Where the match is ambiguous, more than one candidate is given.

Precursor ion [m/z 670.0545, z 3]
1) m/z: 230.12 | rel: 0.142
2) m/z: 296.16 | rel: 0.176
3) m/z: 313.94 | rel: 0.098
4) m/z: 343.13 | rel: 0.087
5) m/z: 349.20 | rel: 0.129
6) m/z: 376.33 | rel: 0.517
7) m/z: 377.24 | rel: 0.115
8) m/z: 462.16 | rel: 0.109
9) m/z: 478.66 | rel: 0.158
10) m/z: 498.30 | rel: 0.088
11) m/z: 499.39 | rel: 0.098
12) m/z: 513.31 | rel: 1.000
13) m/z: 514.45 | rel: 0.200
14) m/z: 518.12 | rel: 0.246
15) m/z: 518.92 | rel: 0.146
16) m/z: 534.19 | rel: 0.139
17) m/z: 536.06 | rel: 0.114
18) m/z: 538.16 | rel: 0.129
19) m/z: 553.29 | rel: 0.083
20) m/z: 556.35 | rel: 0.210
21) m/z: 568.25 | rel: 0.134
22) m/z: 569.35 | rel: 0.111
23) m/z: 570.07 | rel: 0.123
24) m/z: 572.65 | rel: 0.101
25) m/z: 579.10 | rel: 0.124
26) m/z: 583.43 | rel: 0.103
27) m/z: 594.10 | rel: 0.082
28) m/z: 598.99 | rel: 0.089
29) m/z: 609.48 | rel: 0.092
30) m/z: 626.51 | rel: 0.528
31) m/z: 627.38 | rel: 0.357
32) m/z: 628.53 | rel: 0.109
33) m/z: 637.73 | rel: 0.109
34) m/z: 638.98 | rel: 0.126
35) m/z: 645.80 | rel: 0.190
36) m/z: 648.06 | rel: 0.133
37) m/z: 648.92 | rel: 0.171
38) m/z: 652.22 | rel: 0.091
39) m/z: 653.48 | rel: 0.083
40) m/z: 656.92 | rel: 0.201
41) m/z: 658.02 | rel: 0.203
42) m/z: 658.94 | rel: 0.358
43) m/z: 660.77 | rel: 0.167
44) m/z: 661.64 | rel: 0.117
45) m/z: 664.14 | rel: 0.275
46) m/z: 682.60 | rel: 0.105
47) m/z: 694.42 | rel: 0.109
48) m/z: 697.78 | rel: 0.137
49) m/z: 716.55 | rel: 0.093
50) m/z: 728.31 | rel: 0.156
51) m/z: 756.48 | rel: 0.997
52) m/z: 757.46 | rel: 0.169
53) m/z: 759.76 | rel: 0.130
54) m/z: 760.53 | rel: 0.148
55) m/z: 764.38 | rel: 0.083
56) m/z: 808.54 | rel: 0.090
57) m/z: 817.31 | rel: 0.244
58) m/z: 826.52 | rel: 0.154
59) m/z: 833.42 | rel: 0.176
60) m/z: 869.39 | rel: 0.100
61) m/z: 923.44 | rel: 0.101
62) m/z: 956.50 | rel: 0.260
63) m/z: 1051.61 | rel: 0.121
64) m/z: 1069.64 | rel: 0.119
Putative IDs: {"[TMT6plex]-LQEGVPESIEALHK[TMT6plex]": "secure, 99%"}
Mods: a TMT 6/10/11-plex tag on the N-terminus and a TMT 6/10/11-plex tag on K14
Formula: C84[13C]8H152N20[15N]2O27
Error: +0.5 ppm
Share of listed intensity explained: 39%
Species: Homo sapiens
Precursor neutral mass: 2007.142 Da
Residues the ladder does not order: Q2-V5, P6-S8, E10-A11
Ion assignments: y(3)++ (313.94); b(1) or y(7)+++ (343.13); y(1) (376.33); y(1) iso1 (377.24); y(2) (513.31); y(2) iso1 (514.45); y(3) (626.51); precursor-H2O+++ (664.14); b(5) (756.48); b(5) iso1 (757.46); y(5) (826.52); y(13)++ (833.42); b(8)-H2O (1051.61); b(8) (1069.64)

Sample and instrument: The biological source of the sample is Homo sapiens. Proteins were cut into peptides with trypsin. Which instrument and fragmentation? Orbitrap Fusion and CID. Expect fragment mass errors of up to 0.5 m/z.